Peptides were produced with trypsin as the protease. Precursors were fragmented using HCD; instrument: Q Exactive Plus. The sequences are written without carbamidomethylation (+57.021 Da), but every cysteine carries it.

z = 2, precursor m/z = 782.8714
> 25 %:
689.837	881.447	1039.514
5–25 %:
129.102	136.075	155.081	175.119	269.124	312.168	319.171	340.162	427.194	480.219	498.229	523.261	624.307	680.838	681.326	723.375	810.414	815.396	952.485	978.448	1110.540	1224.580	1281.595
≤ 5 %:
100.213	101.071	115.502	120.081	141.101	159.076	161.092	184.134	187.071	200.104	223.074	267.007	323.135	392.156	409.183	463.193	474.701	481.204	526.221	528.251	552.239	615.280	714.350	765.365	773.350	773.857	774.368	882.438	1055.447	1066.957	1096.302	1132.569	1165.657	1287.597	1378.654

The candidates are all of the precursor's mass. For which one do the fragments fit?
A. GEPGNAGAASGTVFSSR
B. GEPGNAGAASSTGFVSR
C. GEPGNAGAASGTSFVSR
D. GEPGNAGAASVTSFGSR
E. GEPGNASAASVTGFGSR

E: GEPGNASAASVTGFGSR. Ion types: b and y; matched: 9 for A, 9 for B, 9 for C, 10 for D and 16 for E.

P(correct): 99%
Assigned peaks: y1 = 175.119, y3 = 319.171, y5 = 523.261, y6 = 624.307, y7 = 723.375, y8 = 810.414, y9 = 881.447, y10 = 952.485, y11 = 1039.514, y12 = 1110.540, y13 = 1224.580, y14 = 1281.595, y15 = 1378.654, y15²⁺ = 689.837, b2 = 187.071, b6 = 526.221, y15-H2O²⁺ = 680.838, y15-NH3²⁺ = 681.326, b4-H2O = 323.135, a2 = 159.076, a6 = 498.229, precursor-H2O²⁺ = 773.857, PG internal = 155.081, PGN internal = 269.124, PGNA internal = 340.162, PGNAS internal = 427.194, F immonium = 120.081